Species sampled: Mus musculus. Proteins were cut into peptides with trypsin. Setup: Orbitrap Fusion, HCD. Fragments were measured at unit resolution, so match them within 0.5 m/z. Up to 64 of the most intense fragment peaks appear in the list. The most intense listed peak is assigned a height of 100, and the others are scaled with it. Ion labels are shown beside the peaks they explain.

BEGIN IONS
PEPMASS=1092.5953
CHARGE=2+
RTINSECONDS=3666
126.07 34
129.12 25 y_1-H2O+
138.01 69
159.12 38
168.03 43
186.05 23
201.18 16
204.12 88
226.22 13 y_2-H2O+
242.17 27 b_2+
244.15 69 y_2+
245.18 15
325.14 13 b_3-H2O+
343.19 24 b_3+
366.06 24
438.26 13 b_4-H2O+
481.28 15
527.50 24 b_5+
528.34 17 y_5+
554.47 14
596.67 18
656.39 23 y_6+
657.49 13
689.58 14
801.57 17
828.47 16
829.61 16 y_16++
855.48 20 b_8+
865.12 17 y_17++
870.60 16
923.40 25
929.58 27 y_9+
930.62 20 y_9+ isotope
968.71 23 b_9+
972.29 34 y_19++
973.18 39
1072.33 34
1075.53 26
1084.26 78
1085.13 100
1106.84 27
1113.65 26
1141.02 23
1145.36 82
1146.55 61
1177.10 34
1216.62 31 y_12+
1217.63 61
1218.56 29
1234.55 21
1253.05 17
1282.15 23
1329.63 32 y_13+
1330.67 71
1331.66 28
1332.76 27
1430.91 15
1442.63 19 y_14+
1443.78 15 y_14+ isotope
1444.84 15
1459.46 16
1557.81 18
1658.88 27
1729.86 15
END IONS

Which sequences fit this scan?
LQTLATNLLASEASDKGNLPK - near certain

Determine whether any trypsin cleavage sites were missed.
1 found, after K16.

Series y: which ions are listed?
y2, y5, y6, y9, y12, y13, y14, y16, y17 and y19.